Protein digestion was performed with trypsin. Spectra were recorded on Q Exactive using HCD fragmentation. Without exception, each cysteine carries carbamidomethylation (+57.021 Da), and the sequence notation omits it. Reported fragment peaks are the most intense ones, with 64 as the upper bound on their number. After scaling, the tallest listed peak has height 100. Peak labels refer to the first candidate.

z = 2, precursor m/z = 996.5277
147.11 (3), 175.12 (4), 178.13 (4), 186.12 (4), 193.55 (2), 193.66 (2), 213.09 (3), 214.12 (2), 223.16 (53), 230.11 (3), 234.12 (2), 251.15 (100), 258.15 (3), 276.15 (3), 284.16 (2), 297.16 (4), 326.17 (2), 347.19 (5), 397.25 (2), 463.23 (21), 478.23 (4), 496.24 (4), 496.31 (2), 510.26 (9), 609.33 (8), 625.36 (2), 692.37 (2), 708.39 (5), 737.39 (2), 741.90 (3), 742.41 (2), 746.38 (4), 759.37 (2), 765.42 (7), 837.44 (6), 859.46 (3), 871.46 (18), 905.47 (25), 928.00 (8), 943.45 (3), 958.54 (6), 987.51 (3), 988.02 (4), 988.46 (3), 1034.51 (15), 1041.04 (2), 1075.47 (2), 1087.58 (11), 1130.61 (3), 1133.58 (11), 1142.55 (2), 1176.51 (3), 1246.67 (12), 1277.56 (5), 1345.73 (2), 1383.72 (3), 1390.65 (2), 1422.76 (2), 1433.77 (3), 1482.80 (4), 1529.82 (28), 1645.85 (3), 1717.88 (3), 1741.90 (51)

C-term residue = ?
Lysine [K].

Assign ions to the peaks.
- y1, 147.11
- PD internal, 213.09
- a2, 223.16
- b2, 251.15
- y2-H2O, 258.15
- y2, 276.15
- PSV internal, 284.16
- PAQ internal, 297.16
- LPD internal, 326.17
- y3, 347.19
- b4, 463.23
- PDPSV internal, 496.24
- PSVLV internal, 496.31
- y4, 510.26
- y5, 609.33
- b13++, 692.37
- y6, 737.39
- b14++, 741.90
- b7, 746.38
- y14++, 765.42
- b8, 859.46
- y16++, 871.46
- y8, 905.47
- y17++, 928.00
- b9, 958.54
- precursor-H2O++, 987.51
- precursor-NH3++, 988.02
- y9, 1034.51
- b10, 1087.58
- y10, 1133.58
- y11, 1246.67
- y12, 1345.73
- b13, 1383.72
- b14, 1482.80
- y14, 1529.82
- b15, 1645.85
- y16, 1741.90

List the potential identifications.
HLPDPSVLVEPAQVYAEK
Confidence: near certain
Runners-up: none found

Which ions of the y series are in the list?
y1, y2, y3, y4, y5, y6, y8, y9, y10, y11, y12, y14, y16 and y17.

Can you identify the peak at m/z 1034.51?
The peak at m/z 1034.51 is assigned to y9, which represents the last 9 residues (EPAQVYAEK), charge 1+.